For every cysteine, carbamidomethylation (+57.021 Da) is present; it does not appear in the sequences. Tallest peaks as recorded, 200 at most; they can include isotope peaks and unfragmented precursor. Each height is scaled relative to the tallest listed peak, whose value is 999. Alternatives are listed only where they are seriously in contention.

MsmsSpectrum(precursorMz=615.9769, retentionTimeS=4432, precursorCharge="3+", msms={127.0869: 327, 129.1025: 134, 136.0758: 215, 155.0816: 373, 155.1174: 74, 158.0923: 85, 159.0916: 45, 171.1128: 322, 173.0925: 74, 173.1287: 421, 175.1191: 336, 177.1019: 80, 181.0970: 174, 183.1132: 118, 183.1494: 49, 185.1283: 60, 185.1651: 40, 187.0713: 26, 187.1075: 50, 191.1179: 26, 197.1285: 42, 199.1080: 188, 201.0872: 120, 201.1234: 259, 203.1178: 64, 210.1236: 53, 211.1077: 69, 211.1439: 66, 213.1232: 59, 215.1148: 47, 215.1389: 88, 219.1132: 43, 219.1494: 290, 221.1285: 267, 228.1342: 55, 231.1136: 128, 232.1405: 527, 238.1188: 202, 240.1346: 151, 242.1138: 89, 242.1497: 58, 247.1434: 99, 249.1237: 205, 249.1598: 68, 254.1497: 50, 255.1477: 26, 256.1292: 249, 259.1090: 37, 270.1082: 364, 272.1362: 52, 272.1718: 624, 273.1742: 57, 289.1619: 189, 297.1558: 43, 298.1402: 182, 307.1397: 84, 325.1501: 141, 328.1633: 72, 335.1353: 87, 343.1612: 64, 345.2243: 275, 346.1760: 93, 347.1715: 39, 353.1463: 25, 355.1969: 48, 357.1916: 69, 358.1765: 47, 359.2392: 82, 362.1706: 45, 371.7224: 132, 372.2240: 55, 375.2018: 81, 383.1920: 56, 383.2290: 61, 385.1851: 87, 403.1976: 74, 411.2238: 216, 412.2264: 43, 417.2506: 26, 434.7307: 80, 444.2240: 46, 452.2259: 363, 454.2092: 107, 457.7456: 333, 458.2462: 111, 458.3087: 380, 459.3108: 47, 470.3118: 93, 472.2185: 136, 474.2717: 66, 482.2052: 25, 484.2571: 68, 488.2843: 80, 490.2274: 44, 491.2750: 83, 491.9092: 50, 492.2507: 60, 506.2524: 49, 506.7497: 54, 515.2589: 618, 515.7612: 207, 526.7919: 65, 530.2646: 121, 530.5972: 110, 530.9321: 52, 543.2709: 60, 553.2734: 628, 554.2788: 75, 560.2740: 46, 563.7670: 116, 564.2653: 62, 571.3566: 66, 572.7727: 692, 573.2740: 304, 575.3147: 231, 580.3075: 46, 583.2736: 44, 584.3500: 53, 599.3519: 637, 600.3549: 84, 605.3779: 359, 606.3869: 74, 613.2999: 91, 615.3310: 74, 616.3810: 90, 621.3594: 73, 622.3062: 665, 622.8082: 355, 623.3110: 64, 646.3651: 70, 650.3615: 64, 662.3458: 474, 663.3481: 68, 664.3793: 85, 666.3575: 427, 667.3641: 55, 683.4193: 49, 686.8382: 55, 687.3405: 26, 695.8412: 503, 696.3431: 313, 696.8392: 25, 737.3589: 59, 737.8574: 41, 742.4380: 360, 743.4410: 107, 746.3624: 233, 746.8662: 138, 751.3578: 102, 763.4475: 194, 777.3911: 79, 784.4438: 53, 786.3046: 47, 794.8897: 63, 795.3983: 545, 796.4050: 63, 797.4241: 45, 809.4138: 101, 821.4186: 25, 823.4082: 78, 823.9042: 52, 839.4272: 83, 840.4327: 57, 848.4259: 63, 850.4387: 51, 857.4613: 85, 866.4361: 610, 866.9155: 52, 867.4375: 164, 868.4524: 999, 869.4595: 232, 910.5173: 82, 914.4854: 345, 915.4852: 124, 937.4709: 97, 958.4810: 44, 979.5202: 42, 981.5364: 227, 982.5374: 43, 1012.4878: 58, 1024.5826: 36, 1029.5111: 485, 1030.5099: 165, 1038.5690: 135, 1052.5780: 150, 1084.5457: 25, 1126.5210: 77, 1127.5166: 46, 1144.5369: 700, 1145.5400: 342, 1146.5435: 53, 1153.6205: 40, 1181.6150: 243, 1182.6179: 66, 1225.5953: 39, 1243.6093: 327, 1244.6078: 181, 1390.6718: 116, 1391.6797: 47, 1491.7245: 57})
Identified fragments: 175.1191 = y1, 232.1405 = y2, 345.2243 = y3, 458.3087 = y4, 605.3779 = y5, 742.4380 = y6, 371.7224 = y6^2, 857.4613 = y7, 914.4854 = y8, 457.7456 = y8^2, 1029.5111 = y9, 515.2589 = y9^2, 1144.5369 = y10, 572.7727 = y10^2, 1243.6093 = y11, 622.3062 = y11^2, 1390.6718 = y12, 695.8412 = y12^2, 1491.7245 = y13, 746.3624 = y13^2, 794.8897 = y14^2, 530.2646 = y14^3, 823.4082 = y15^2, 866.9155 = y16^2, 201.1234 = b2, 355.1969 = b4, 751.3578 = b14^2, 158.0923 = y1-17, 215.1148 = y2-17, 1012.4878 = y9-17, 506.2524 = y9-18^2, 506.7497 = y9-17^2, 1126.5210 = y10-18, 563.7670 = y10-18^2, 1225.5953 = y11-18, 613.2999 = y11-18^2, 686.8382 = y12-18^2, 737.3589 = y13-18^2, 183.1132 = b2-18, 240.1346 = b3-18, 173.1287 = a2, 238.1188 = internal GPT-18, 242.1138 = internal SGP, 256.1292 = internal GPT, 328.1633 = internal PTF-18, 343.1612 = internal SGPT, 346.1760 = internal PTF, 362.1706 = internal FVD, 403.1976 = internal GPTF, 560.2740 = internal PTFVD, 372.2240 = y6^2 13C, 458.2462 = y8^2 13C, 459.3108 = y4 13C, 515.7612 = y9^2 13C, 530.5972 = y14^3 13C, 530.9321 = y14^3 13C2, 564.2653 = y10-18^2 13C, 573.2740 = y10^2 13C, 606.3869 = y5 13C, 622.8082 = y11^2 13C, 623.3110 = y11^2 13C2, 687.3405 = y12-18^2 13C, 696.3431 = y12^2 13C, 696.8392 = y12^2 13C2, 737.8574 = y13-18^2 13C, 743.4410 = y6 13C, 746.8662 = y13^2 13C, 823.9042 = y15^2 13C, 915.4852 = y8 13C, 1030.5099 = y9 13C, 1127.5166 = y10-18 13C, 1145.5400 = y10 13C, 1146.5435 = y10 13C2, 1244.6078 = y11 13C, 1391.6797 = y12 13C
Best hit: LSGPTFVDN(+0.98)GDHFLIGR, near certain
Calculated mass: 1844.9057 Da
Error: +1.7 ppm
Cleavages seen: 16 of 16
Protein: FHA domain protein (MXAN_3201, Q1D7H1)
Protein's organism: Myxococcus xanthus

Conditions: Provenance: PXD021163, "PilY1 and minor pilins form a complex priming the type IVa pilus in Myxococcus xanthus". Sampled organism(s): Myxococcus xanthus DK 1622. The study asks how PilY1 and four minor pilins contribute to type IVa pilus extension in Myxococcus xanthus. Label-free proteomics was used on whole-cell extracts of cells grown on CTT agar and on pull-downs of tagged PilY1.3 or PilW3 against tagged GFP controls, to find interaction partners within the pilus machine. Enzymatic digestion was performed using trypsin. For these measurements the instrument was Q Exactive.